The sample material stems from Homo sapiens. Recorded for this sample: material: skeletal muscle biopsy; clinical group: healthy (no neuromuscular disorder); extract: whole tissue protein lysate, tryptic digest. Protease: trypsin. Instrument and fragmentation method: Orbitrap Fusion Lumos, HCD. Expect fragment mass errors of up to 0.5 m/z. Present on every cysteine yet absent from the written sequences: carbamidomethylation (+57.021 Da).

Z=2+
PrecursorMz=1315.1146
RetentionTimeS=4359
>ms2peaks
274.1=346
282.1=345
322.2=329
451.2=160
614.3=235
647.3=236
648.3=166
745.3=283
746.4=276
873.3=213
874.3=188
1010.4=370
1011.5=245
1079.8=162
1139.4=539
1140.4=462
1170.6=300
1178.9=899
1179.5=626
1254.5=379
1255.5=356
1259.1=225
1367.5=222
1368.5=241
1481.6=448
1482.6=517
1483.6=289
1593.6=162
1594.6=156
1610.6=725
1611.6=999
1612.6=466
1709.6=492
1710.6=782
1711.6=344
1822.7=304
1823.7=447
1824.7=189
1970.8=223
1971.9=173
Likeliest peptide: LCPTTSFLVENLDEHQMYEFR
Confidence: 90%
Molecular formula: C116H173N29O37S2; Bonds covered: 15 of 20; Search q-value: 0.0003; Organism: Homo sapiens; Order not fixed by the main ion series: L1-C2, P3-T4, T5-F7, F20-R21
Annotated peaks:
m/z 274.1: b2
m/z 322.2: y2
m/z 451.2: y3
m/z 614.3: y4
m/z 745.3: y5
m/z 873.3: y6
m/z 1010.4: y7
m/z 1011.5: y7 13C
m/z 1079.8: y17^2
m/z 1139.4: y8
m/z 1140.4: y8 13C
m/z 1178.9: y19^2
m/z 1254.5: y9
m/z 1255.5: y9 13C
m/z 1367.5: y10
m/z 1481.6: y11
m/z 1482.6: y11 13C
m/z 1593.6: y12-NH3
m/z 1594.6: y12-NH3 13C
m/z 1610.6: y12
m/z 1709.6: y13
m/z 1822.7: y14